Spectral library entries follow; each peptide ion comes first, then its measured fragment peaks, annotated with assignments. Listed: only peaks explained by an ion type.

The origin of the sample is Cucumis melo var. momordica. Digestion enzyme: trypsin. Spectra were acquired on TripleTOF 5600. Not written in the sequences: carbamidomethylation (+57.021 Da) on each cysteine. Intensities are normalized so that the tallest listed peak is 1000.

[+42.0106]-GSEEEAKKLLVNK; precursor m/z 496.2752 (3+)
- Masse 102.055, Int. 138 "imm. E"
- Masse 129.103, Int. 374 "y1-H2O"
- Masse 130.084, Int. 128 "y1-NH3"
- Masse 147.112, Int. 181 "y1"
- Masse 159.077, Int. 98 "a2"
- Masse 187.073, Int. 117 "b2"
- Masse 189.088, Int. 136 "SE-CO internal"
- Masse 199.071, Int. 81 "SE-H2O internal"
- Masse 200.139, Int. 40 "AK internal"
- Masse 217.082, Int. 176 "SE internal"
- Masse 244.132, Int. 45 "y2-NH3"
- Masse 261.155, Int. 256 "y2"
- Masse 298.105, Int. 189 "b3-H2O"
- Masse 316.115, Int. 67 "b3"
- Masse 360.227, Int. 131 "y3"
- Masse 427.147, Int. 62 "b4-H2O"
- Masse 445.157, Int. 51 "b4"
- Masse 473.307, Int. 362 "y4"
- Masse 556.184, Int. 44 "b5-H2O"
- Masse 574.197, Int. 54 "b5"
- Masse 641.872, Int. 102 "y11-H2O 2+"
- Masse 714.489, Int. 116 "y6"
- Masse 842.582, Int. 96 "y7"
- Masse 901.429, Int. 85 "b8"
- Masse 913.615, Int. 108 "y8"
- Masse 1024.648, Int. 51 "y9-H2O"
- Masse 1042.673, Int. 111 "y9"
- Masse 1153.696, Int. 95 "y10-H2O"
- Masse 1171.719, Int. 883 "y10"
- Masse 1283.723, Int. 105 "y11-NH3"
- Masse 1300.737, Int. 416 "y11"
- Masse 1369.784, Int. 134 "y12-H2O"
- Masse 1387.782, Int. 1000 "y12"
Match confidence: 99%

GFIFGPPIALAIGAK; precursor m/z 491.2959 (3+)
- Masse 120.081, Int. 214 "imm. F"
- Masse 205.101, Int. 198 "b2"
- Masse 275.176, Int. 128 "y3"
- Masse 318.175, Int. 115 "b3"
- Masse 388.257, Int. 152 "y4"
- Masse 459.296, Int. 364 "y5"
- Masse 475.805, Int. 517 "y10 2+"
- Masse 522.274, Int. 363 "b5"
- Masse 572.372, Int. 408 "y6"
- Masse 619.321, Int. 167 "b6"
- Masse 643.419, Int. 1000 "y7"
- Masse 716.369, Int. 115 "b7"
- Masse 756.501, Int. 265 "y8"
- Masse 829.459, Int. 51 "b8"
- Masse 853.552, Int. 93 "y9"
- Masse 900.508, Int. 49 "b9"
- Masse 950.596, Int. 75 "y10"
- Masse 1007.631, Int. 247 "y11"
- Masse 1084.603, Int. 33 "b11"
Match confidence: 99%